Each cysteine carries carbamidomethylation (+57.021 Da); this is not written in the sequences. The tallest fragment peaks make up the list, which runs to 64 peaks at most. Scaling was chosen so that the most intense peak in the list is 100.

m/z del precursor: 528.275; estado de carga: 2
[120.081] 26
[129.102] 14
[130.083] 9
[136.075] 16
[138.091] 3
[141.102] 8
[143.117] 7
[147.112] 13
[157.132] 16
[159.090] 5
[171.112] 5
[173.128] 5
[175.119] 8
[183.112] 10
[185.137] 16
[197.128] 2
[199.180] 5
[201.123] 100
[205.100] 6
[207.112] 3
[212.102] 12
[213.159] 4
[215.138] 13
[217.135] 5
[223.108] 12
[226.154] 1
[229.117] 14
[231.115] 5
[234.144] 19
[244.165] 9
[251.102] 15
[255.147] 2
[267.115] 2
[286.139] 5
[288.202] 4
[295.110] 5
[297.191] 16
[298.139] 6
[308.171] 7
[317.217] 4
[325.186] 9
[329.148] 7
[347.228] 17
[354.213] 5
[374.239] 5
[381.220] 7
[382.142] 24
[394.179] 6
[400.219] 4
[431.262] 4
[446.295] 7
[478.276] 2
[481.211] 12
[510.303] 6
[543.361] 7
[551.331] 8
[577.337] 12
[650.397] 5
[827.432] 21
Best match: DLSYMVISK
ID confidence: 0.99
Monoisotopic mass: 1054.5369 Da | Bond coverage: 6 of 8 | Source protein: CD109 antigen (Cd109, Q8R422) | Position in protein: 497-505 | Taxon: Mus musculus | Neutral mass: 1054.535 Da
Fragment assignments: 147.112 y1; 234.144 y2; 347.228 y3; 446.295 y4; 577.337 y5; 827.432 y7; 229.117 b2; 129.102 y1-H2O; 215.138 y4-NH3++; 298.139 b3-H2O; 201.123 a2; 382.142 internal SYM; 394.179 internal YMV; 481.211 internal SYMV; 136.075 immonium Y

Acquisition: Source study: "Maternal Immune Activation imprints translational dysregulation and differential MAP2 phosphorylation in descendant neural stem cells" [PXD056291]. The sample under study is from Mus musculus. The sample: material: neural stem cell line from fetal forebrain. enzyme=trypsin. Note that the instrument was Q Exactive.